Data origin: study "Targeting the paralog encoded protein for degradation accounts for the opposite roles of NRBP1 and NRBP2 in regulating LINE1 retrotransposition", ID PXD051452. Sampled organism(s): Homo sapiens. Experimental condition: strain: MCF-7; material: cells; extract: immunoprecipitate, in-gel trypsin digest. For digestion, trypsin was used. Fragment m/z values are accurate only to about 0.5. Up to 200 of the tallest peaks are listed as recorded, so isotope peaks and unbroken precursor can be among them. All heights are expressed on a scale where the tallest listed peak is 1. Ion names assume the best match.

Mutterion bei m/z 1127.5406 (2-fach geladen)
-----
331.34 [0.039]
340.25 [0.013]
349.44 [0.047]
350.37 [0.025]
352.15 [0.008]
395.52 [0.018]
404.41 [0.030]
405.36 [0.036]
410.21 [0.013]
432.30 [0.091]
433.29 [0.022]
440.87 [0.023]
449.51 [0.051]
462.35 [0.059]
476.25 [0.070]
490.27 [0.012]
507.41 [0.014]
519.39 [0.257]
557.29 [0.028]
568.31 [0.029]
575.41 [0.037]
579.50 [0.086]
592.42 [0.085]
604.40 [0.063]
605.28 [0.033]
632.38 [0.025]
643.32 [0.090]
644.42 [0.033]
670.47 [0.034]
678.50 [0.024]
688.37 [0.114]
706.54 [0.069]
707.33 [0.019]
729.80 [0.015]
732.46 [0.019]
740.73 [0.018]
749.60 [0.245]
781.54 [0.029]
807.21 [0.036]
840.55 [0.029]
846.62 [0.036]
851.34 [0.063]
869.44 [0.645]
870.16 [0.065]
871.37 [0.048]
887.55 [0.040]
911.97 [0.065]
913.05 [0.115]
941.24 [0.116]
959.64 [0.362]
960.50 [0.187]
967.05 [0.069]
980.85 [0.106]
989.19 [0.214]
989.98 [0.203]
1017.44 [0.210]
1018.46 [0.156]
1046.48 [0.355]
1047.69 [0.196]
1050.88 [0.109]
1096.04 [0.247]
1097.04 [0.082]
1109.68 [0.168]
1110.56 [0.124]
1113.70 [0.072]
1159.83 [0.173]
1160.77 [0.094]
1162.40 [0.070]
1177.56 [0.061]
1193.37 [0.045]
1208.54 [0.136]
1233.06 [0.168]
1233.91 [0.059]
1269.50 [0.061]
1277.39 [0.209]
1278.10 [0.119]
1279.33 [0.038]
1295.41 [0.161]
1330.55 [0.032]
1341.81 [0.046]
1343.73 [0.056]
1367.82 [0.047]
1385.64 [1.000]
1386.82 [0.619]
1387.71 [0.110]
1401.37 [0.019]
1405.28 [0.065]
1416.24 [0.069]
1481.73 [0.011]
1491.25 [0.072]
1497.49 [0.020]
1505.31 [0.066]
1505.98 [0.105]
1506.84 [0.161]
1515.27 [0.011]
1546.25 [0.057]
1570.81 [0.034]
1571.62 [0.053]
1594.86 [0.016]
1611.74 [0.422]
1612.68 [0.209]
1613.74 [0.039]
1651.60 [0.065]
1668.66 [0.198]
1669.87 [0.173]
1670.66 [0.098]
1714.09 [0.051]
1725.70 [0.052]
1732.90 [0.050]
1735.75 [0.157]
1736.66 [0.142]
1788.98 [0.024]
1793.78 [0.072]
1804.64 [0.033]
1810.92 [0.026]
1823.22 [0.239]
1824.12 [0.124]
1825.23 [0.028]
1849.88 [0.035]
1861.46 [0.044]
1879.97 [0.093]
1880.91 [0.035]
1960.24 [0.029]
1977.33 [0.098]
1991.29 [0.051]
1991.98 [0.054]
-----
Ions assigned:
432.30 → b5+
433.29 → b5+ 13C
462.35 → y4+
519.39 → y5+
568.31 → b7-H2O+
643.32 → b8+
644.42 → b8+ 13C
851.34 → b10-H2O+
869.44 → b10+
911.97 → y18++
959.64 → y9+
960.50 → y9+ 13C
989.19 → y20++
1017.44 → y21++
1046.48 → y10+
1159.83 → y11+
1160.77 → y11+ 13C
1208.54 → b13+
1295.41 → b14+
1367.82 → y13-H2O+
1385.64 → y13+
1386.82 → y13+ 13C
1505.98 → b16+
1611.74 → y15+
1612.68 → y15+ 13C
1668.66 → y16+
1725.70 → y17+
1735.75 → b18+
1736.66 → b18+ 13C
1879.97 → y19+ or b20+
Potential peptides:
- [Delta:H(2)C(2)]-HGGPGPGGPEPELSPITEGSEAR [85%]
Mods: an acetaldehyde adduct on the N-terminus
Precursor mass error: +0.2 ppm
Share of listed intensity explained: 49%
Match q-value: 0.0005
Observed mass: 2253.067 Da
Order not fixed by the main ion series: H1-G2, P4-G5, P9-E10, P11-E12, P15-I16, T17-E18, S20-R23